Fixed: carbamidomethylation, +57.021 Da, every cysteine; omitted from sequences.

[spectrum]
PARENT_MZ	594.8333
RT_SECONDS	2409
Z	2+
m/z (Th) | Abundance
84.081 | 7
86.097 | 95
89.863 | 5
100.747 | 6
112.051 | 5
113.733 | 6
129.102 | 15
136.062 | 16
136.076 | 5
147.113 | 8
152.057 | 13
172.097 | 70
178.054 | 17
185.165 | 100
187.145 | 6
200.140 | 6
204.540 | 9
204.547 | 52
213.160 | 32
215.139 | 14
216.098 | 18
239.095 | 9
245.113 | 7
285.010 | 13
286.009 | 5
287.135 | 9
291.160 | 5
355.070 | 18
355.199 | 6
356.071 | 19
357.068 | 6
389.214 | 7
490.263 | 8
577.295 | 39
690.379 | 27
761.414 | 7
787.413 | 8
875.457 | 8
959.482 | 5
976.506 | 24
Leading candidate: VLTNALSTNQK (near certain, 99%)
PTMs: none
Calculated mass: 1187.6510 Da
Mass error: +0.9 ppm
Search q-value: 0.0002
Labelled peaks: imm. K-NH3 = 84.081; imm. L/I = 86.097; y1-H2O+ = 129.102; y1+ = 147.113; a2+ = 185.165; internal LT-CO = 187.145; b2+ = 213.160; internal LT = 215.139; internal TN = 216.098; internal TNA = 287.135; y3+ = 389.214; y4+ = 490.263; y5+ = 577.295; y6+ = 690.379; y7+ = 761.414; y8+ = 875.457; y9-NH3+ = 959.482; y9+ = 976.506

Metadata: The sample was digested using trypsin. Data were collected on Q Exactive.